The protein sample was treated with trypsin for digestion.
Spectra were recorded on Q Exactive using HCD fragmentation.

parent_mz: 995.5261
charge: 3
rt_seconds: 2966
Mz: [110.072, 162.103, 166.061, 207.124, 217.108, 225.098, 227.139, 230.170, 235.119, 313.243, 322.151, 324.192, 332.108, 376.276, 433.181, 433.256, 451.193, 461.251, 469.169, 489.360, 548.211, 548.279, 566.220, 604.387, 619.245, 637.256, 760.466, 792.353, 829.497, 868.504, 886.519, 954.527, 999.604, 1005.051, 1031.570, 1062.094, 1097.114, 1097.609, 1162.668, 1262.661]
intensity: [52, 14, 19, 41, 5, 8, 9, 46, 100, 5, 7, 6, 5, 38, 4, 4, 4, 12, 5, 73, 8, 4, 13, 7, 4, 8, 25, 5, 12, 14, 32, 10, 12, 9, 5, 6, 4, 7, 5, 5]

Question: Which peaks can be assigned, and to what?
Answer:
| m/z | ion |
|---|---|
| 110.072 | H immonium |
| 207.124 | internal PH-CO |
| 225.098 | internal HS |
| 227.139 | b2 |
| 230.170 | whole tag |
| 235.119 | internal PH |
| 322.151 | internal PHS |
| 324.192 | b3 |
| 332.108 | internal SED |
| 376.276 | y1 |
| 433.256 | a4 |
| 451.193 | internal PHSE |
| 461.251 | b4 |
| 469.169 | internal HSED |
| 489.360 | y2 |
| 548.279 | b5 |
| 566.220 | internal PHSED |
| 604.387 | y3 |
| 637.256 | internal PHSEDA |
| 760.466 | y9++ |
| 792.353 | b7 |
| 829.497 | y5 |
| 868.504 | y11++ |
| 886.519 | y6 |
| 954.527 | y13++ |
| 999.604 | y7 |
| 1005.051 | y14++ |
| 1097.114 | y16++ |
| 1097.609 | y16++ isotope |
| 1162.668 | y8 |
| 1262.661 | y19++ |

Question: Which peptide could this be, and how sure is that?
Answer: {"[+42.0106]-ALPHSEDAITGDTDK[+229.1629]YLGPQDLK[+229.1629]": "very strong, 99%"}

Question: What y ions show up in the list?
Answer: y1, y2, y3, y5, y6, y7, y8, y9, y11, y13, y14, y16 and y19.